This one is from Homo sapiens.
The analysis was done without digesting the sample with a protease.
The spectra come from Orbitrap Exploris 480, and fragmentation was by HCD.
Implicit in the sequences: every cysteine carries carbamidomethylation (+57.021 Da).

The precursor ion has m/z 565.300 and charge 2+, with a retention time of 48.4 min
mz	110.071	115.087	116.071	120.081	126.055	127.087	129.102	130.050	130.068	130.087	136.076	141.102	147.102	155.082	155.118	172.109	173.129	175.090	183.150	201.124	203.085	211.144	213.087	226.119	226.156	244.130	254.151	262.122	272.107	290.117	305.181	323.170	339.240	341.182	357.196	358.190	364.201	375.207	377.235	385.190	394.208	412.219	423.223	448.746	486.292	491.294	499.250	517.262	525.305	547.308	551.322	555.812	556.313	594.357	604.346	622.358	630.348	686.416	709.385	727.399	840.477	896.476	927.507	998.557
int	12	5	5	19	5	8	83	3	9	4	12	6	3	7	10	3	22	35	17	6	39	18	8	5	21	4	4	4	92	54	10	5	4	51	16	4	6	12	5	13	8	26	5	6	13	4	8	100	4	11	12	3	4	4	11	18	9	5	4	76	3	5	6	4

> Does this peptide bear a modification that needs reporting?
None to report.

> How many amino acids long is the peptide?
11 residues.

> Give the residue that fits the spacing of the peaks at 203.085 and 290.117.
A difference of 87.032 is observed; it matches serine (S), residue mass 87.032.

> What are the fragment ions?
SI-CO internal 173.129
a2 175.090
IP-CO internal 183.150
SI internal 201.124
b2 203.085
IP internal 211.144
PD internal 213.087
DK internal 244.130
a3 262.122
b3-H2O 272.107
b3 290.117
y3 305.181
PDK internal 341.182
y7²⁺ 364.201
b4-H2O 385.190
PDKA internal 412.219
PLPD internal 423.223
y5-H2O 499.250
y5 517.262
PLPDK internal 551.322
PLPDKA internal 622.358
y6 630.348
y7-H2O 709.385
y7 727.399
y8 840.477
y9 927.507
y10 998.557

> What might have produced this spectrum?
MASIPLPDKAS (firm, 99%)

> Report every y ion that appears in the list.
y3, y5, y6, y7, y8, y9 and y10.

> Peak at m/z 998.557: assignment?
The signal at m/z 998.557 is annotated y10: the last 10 residues (ASIPLPDKAS), charge 1+.

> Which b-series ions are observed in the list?
b2 and b3.